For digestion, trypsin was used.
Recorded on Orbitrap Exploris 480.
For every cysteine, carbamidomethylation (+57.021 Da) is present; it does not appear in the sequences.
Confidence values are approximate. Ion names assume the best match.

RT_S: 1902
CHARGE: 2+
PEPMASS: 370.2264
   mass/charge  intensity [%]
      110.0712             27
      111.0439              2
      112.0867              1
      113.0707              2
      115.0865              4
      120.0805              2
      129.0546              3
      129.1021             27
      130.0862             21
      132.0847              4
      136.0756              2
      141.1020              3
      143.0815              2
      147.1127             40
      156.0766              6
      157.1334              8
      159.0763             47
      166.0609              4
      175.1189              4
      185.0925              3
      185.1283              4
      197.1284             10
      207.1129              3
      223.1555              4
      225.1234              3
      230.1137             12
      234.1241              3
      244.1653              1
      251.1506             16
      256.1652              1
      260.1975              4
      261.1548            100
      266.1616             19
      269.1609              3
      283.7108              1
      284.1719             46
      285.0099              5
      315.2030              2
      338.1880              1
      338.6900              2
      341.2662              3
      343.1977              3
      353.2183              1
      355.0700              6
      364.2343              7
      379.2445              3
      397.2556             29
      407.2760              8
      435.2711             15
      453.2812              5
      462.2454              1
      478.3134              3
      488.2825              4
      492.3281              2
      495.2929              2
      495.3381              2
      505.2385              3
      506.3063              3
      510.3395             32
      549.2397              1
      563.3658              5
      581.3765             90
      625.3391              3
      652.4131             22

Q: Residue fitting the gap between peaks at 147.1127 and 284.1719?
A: The spacing of 137.0592 matches histidine (H), whose residue mass is 137.0589.

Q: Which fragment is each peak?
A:
mz,ion
147.1127,y1
284.1719,y2
397.2556,y3
510.3395,y4
581.3765,y5
652.4131,y6
159.0763,b2
230.1137,b3
343.1977,b4
129.1021,y1-H2O
130.0862,y1-NH3
266.1616,y2-H2O
379.2445,y3-H2O
492.3281,y4-H2O
315.2030,a4
115.0865,internal AA-CO
143.0815,internal AA
157.1334,internal AI-CO
185.1283,internal AI
223.1555,internal IH-CO
251.1506,internal IH
256.1652,internal AAI
364.2343,internal IIH
435.2711,internal AIIH
110.0712,imm(H)

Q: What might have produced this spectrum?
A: SAAIIHK
Est. probability: 0.99

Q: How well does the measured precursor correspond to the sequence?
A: The mass error is -0.8 ppm, as the calculated m/z is 370.2267.

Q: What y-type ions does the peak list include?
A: y1, y2, y3, y4, y5 and y6.